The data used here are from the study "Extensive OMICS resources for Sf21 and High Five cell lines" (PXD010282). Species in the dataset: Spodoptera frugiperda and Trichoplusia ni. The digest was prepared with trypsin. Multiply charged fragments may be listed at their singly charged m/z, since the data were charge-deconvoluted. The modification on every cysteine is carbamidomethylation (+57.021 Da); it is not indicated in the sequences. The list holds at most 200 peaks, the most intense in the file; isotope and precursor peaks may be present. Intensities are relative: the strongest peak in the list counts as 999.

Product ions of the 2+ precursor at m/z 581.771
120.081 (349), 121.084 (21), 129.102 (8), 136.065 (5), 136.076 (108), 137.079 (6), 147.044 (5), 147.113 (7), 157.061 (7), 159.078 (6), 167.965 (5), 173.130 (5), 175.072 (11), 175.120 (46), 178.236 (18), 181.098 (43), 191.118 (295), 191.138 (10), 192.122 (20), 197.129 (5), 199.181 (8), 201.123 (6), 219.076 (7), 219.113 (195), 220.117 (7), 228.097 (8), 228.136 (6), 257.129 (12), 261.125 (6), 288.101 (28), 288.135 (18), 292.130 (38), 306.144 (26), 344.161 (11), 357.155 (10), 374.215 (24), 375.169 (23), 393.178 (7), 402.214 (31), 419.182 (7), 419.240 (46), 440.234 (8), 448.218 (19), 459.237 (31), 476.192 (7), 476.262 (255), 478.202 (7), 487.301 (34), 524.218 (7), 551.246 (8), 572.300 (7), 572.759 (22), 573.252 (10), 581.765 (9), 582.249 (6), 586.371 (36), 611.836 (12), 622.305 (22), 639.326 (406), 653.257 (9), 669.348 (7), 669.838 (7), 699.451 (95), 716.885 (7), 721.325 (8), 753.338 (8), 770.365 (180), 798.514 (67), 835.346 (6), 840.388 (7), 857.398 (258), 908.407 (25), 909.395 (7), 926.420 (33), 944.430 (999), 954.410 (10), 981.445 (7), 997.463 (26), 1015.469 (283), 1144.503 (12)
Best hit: FASSMYGPFR (0.99)
Elemental formula: C54H75N13O14S
Theoretical neutral mass: 1161.5277 Da
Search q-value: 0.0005
Taxon: Trichoplusia ni
Neutral mass: 1161.527 Da
Order not fixed by the main ion series: P8-F9
Peak assignments:
- y(1), 175.120
- y(3), 419.240
- y(4), 476.262
- y(5), 639.326
- y(6), 770.365
- y(7), 857.398
- y(8), 944.430
- y(9), 1015.469
- b(2), 219.113
- b(3), 306.144
- b(4), 393.178
- b(5), 524.218
- y(3)-17, 402.214
- y(4)-17, 459.237
- y(5)-17, 622.305
- y(6)-17, 753.338
- y(8)-18, 926.420
- y(9)-18, 997.463
- b(3)-18, 288.135
- b(4)-18, 375.169
- a(2), 191.118
- p-17^2, 573.252
- int. SS-18, 157.061
- int. AS, 159.078
- int. SS, 175.072
- imm. F, 120.081
- imm. Y, 136.076
- imm. F 13C, 121.084
- imm. Y 13C, 137.079
- a(2) 13C, 192.122
- b(2) 13C, 220.117